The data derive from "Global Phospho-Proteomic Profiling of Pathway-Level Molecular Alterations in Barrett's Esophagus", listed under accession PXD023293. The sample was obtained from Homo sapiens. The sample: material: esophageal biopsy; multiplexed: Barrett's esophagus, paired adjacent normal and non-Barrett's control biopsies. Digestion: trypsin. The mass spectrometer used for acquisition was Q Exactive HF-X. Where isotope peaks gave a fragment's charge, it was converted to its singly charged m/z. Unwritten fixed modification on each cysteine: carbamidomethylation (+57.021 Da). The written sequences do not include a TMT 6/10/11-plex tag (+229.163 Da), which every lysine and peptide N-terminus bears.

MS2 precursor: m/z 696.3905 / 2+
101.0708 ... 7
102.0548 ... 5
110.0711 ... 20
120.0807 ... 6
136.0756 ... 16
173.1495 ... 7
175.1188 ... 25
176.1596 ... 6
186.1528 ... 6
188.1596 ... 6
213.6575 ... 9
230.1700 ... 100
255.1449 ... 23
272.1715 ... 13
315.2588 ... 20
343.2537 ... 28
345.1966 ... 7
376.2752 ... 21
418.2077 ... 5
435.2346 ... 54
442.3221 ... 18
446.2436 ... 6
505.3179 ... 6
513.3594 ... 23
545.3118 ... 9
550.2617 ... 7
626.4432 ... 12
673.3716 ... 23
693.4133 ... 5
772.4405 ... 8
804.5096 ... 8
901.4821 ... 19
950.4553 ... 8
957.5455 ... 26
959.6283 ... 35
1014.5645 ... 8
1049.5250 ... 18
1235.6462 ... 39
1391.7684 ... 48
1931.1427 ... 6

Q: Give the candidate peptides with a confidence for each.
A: IVAISEDYPR (prob. 0.99)

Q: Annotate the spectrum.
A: 102.0548 imm E, 136.0756 imm Y, 175.1188 y(1), 230.1700 cleaved tag, 255.1449 y(2)-NH3, 272.1715 y(2), 315.2588 a(1), 343.2537 b(1), 418.2077 y(3)-NH3, 435.2346 y(3), 442.3221 b(2), 513.3594 b(3), 550.2617 y(4), 626.4432 b(4), 950.4553 y(8), 957.5455 b(7), 1049.5250 y(9), 1391.7684 precursor